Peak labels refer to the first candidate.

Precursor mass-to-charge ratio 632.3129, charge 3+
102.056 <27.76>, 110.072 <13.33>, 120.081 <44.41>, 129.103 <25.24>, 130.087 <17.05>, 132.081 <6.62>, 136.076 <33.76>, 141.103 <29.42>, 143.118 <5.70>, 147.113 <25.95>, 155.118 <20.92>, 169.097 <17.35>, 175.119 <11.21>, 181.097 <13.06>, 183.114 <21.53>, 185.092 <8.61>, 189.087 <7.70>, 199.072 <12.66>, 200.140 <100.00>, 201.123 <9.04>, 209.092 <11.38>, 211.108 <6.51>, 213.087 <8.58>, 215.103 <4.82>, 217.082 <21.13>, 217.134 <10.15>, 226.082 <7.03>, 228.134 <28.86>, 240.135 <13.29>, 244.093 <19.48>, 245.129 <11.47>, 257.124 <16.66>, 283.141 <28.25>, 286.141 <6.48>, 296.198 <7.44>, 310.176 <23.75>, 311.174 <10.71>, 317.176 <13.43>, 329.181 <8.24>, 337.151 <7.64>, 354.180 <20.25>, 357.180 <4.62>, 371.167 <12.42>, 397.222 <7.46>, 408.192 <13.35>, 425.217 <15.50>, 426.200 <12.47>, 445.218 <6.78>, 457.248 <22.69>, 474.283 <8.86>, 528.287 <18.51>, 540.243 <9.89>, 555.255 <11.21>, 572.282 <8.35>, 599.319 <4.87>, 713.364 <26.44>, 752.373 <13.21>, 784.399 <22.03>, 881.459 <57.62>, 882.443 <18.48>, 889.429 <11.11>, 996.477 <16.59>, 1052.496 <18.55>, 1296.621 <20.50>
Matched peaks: 200.140 (a2); 881.459 (y8); 120.081 (imm(F)); 136.076 (imm(Y)); 141.103 (internal-PA-CO); 228.134 (b2); 283.141 (internal-PAN); 102.056 (imm(E)); 713.364 (y6); 147.113 (y1); 129.103 (y1-H2O); 310.176 (y2); 457.248 (y3); 784.399 (y7); 183.114 (internal-LS-H2O); 217.082 (internal-SE); 1296.621 (b13); 354.180 (internal-PANA); 244.093 (internal-ADG); 528.287 (y4); 882.443 (y17-NH3++); 169.097 (internal-PA); 130.087 (y1-NH3); 257.124 (internal-ANA); 996.477 (y9); 425.217 (internal-PANAA); 199.072 (internal-SE-H2O); 201.123 (internal-LS); 185.092 (internal-DP-CO); 213.087 (internal-DP); 572.282 (internal-PANAAF); 189.087 (internal-SE-CO); 211.108 (b2-NH3); 286.141 (internal-DGL); 599.319 (y5); 215.103 (internal-VD); 357.180 (y6++)
Proposed peptide: NIADGLSEVDPANAAFYK
Assignment confidence: 99%
Molecular formula: C84H127N21O29
Theoretical neutral mass: 1893.9109 Da
Error: +3.2 ppm
Cleavages seen: 10 of 17
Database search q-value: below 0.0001
Protein match: ABC transporter substrate-binding protein (HMPREF9195_00398, A0AA87TH68)
Location: 176-193
Measured neutral mass: 1893.917 Da
Likely co-fragmented peptide: EPSSSIPFYHYDIWR, charge 3, m/z 632.97; its peaks: 175.119 (y1); 474.283 (y3); 752.373 (y5); 889.429 (y6); 1052.496 (y7)

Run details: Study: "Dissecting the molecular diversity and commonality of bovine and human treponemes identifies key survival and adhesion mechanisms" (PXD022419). Protease for the digest: trypsin. These spectra were measured on Q Exactive.